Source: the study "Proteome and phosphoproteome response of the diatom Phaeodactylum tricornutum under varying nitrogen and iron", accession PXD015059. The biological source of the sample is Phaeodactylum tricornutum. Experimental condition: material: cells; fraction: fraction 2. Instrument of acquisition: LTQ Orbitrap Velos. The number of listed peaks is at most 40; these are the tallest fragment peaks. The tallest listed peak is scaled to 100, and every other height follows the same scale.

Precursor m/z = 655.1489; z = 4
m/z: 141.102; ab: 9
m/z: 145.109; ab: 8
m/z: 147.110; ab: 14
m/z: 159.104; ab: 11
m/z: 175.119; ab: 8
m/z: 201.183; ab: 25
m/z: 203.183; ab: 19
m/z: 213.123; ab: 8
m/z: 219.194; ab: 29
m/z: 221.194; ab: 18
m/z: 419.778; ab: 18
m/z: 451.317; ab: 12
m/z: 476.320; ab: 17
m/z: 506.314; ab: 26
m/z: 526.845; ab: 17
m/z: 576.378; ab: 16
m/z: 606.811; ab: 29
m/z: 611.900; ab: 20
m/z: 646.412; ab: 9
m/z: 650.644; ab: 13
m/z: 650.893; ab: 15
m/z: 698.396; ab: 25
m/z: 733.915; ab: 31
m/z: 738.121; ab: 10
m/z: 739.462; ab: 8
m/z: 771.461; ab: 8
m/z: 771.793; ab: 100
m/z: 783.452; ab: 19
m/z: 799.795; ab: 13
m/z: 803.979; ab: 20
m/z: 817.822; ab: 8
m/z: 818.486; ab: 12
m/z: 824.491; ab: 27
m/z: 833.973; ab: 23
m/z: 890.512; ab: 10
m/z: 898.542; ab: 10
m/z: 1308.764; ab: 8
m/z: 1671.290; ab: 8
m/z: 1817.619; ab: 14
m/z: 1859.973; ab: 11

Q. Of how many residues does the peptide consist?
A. 16 residues in total.

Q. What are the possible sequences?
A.
#1 (itraq8)-TK(itraq8)LTVASPAELGFSK(itraq8)R | 99%

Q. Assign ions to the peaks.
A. y1+ = 175.119, y5+ = 898.542, y6++ = 506.314, y9+ = 1308.764, y10++ = 698.396, y11++ = 733.915, y12++ = 783.452, y13++ = 833.973, y14++ = 890.512, y15+++ = 738.121, b2++ = 419.778, b3++ = 476.320, b4++ = 526.845, b5++ = 576.378, b6++ = 611.900, b9++ = 739.462, b10++ = 803.979, y4-NH3+ = 824.491, b7-H2O++ = 646.412, prec-H2O++++ = 650.644, prec-NH3++++ = 650.893

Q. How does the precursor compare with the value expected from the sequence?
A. m/z calculated: 655.1506. Resulting error: -2.5 ppm.

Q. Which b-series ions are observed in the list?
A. b2, b3, b4, b5, b6, b9 and b10.

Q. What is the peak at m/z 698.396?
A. mz=698.396; ion=y10++; description=the last 10 residues (SPAELGFSKR), charge 2+

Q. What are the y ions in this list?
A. y1, y5, y6, y9, y10, y11, y12, y13, y14 and y15.